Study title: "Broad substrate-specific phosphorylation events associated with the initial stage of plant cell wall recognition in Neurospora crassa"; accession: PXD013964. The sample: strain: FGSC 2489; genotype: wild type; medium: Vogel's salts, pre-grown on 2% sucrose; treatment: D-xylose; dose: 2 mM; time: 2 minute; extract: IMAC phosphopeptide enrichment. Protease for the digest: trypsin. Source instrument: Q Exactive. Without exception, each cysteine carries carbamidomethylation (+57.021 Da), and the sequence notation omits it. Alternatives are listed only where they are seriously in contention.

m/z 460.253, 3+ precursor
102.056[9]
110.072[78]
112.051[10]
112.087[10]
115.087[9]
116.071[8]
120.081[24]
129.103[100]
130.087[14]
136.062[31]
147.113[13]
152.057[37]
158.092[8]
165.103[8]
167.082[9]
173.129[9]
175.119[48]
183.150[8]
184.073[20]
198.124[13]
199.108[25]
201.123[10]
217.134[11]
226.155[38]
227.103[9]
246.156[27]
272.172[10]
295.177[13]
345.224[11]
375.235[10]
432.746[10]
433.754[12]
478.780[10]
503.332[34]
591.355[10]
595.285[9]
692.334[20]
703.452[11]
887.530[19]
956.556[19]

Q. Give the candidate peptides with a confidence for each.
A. VPKS(ph)PSSLSLRK
Confidence: 0.98

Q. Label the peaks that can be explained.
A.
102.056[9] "unknown"
110.072[78] "unknown"
112.051[10] "unknown"
112.087[10] "imm R-17"
115.087[9] "unknown"
116.071[8] "unknown"
120.081[24] "unknown"
129.103[100] "y1-18"
130.087[14] "y1-17"
136.062[31] "unknown"
147.113[13] "y1"
152.057[37] "unknown"
158.092[8] "unknown"
165.103[8] "unknown"
167.082[9] "unknown"
173.129[9] "unknown"
175.119[48] "unknown"
183.150[8] "unknown"
184.073[20] "unknown"
198.124[13] "unknown"
199.108[25] "unknown"
201.123[10] "unknown"
217.134[11] "unknown"
226.155[38] "unknown"
227.103[9] "unknown"
246.156[27] "b5-98^2+"
272.172[10] "unknown"
295.177[13] "unknown"
345.224[11] "unknown"
375.235[10] "unknown"
432.746[10] "unknown"
433.754[12] "unknown"
478.780[10] "y9-98^2+"
503.332[34] "y4"
591.355[10] "y11-98^2+"
595.285[9] "unknown"
692.334[20] "unknown"
703.452[11] "y6"
887.530[19] "y8"
956.556[19] "y9-98"